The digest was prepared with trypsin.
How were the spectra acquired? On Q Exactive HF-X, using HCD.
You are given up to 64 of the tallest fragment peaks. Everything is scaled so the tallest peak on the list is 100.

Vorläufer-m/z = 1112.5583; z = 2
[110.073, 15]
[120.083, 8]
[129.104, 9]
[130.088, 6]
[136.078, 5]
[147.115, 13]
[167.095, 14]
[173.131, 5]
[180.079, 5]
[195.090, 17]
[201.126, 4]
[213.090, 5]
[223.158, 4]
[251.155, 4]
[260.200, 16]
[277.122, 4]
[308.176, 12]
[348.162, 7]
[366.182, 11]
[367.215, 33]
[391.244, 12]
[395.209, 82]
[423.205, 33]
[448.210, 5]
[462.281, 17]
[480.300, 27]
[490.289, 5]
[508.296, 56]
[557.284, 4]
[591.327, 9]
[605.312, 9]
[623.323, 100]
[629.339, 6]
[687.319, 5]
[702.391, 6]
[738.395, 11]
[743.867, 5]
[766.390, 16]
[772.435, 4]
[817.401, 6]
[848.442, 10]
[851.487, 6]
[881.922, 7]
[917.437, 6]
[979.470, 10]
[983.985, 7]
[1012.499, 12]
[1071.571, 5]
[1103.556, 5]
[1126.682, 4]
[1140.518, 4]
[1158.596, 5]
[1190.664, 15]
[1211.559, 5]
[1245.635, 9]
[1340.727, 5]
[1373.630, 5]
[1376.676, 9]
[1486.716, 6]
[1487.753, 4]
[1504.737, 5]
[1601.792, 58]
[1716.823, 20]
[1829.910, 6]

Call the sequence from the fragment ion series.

The precursor, m/z 1112.5583 with charge state 2+, has neutral mass 2223.102 Da.

With water plus a proton (19.018) as the starting point, the y ladder from the C-terminus reads:
y1 147.115: +128.097 = K
y2 260.200: +113.085 = L/I
y3 391.244: +131.044 = M
y4 462.281: +71.037 = A
y5 591.327: +129.046 = E
y6 738.395: +147.068 = F
y7 851.487: +113.092 = L/I
y9 1071.571: +220.084 = a gap, perhaps G + Y
y10 1158.596: +87.025 = S
y11 1245.635: +87.039 = S
y12 1376.676: +131.041 = M
y ion 1504.737: +128.061 = a gap, perhaps Q, or A + G
y ion 1601.792: +97.055 = P
y ion 1716.823: +115.031 = D
y ion 1829.910: +113.087 = L/I
Last y ion to MH+: 394.20 = residues left unassigned

b series, read from the N-terminus, beginning at a proton (1.007):
b2 201.126: +200.119 = a gap, perhaps L/I + S, or T + V
b4 395.209: +194.083 = a gap, perhaps G + H
b5 508.296: +113.087 = L/I
b6 623.323: +115.027 = D
b ion 848.442: +225.119 = a gap, perhaps P + Q
b ion 979.470: +131.028 = M
b ion 1373.630: +394.160 = residues left unassigned
b ion 1486.716: +113.086 = L/I

These steps get as far as <gap 200.119><gap 194.083>LDP<gap 128.061>MSS<gap 220.084>LFEAMLK, leaving the gaps open. L is written for L/I.

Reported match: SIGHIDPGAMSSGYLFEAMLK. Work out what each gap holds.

200.119: SI, 200.116 by calculation
194.083: GH, 194.080 by calculation
128.061: GA, 128.059 by calculation
220.084: GY, 220.085 by calculation
Total: 2223.070 Da calculated, 2223.102 Da from the precursor.

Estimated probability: 0.99
Peak identities: 110.07 is imm. H, 120.08 is imm. F, 129.10 is y1-H2O, 130.09 is y1-NH3, 136.08 is imm. Y, 147.12 is y1, 167.10 is internal-GH-CO, 173.13 is a2, 195.09 is internal-GH, 201.13 is b2, 213.09 is internal-DP, 223.16 is internal-HI-CO, 251.16 is internal-HI, 260.20 is y2, 277.12 is internal-FE, 308.18 is internal-IGH, 348.16 is internal-FEA, 366.18 is internal-HID, 367.22 is a4, 391.24 is y3, 395.21 is b4, 423.21 is internal-GHID, 462.28 is y4, 480.30 is a5, 490.29 is b5-H2O, 508.30 is b5, 591.33 is y5, 605.31 is b6-H2O, 623.32 is b6, 687.32 is b14++, 738.40 is y6, 743.87 is b15++, 817.40 is b16++, 848.44 is b9, 851.49 is y7, 881.92 is b17++, 917.44 is b18++, 979.47 is b10, 983.99 is y18++, 1012.50 is y19++, 1071.57 is y9, 1103.56 is precursor-H2O++, 1158.60 is y10, 1245.64 is y11, 1373.63 is b14, 1376.68 is y12, 1486.72 is b15, 1504.74 is y14, 1601.79 is y15, 1716.82 is y16, 1829.91 is y17